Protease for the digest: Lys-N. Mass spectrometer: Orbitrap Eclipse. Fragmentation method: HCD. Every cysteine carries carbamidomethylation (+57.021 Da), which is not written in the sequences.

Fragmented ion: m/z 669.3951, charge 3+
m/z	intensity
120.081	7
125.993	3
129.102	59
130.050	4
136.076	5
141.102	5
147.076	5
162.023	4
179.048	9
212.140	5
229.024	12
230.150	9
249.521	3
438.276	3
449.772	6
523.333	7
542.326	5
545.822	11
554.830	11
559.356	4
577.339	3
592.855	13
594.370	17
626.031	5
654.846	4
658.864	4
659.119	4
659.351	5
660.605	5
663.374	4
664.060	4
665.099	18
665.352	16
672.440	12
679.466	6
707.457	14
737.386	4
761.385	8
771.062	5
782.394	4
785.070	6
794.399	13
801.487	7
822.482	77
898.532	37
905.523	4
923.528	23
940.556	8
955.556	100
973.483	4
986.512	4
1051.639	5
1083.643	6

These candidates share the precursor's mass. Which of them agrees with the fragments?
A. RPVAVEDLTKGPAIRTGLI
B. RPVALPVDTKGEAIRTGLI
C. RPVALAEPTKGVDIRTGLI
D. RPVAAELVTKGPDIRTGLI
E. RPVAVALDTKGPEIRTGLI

E, i.e. RPVAVALDTKGPEIRTGLI.

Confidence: 0.99
Fragment ions: TK-H2O internal 212.140 | TK internal 230.150 | y8++ 449.772 | b5 523.333 | y10++ 542.326 | b11-H2O++ 545.822 | b11++ 554.830 | y5 559.356 | b6-NH3 577.339 | y11++ 592.855 | b6 594.370 | b13-H2O++ 658.864 | b13-NH3++ 659.351 | y6 672.440 | b7 707.457 | y7 801.487 | b8 822.482 | y8 898.532 | b9-H2O 905.523 | b9 923.528 | y9 955.556 | b10 1051.639 | y10 1083.643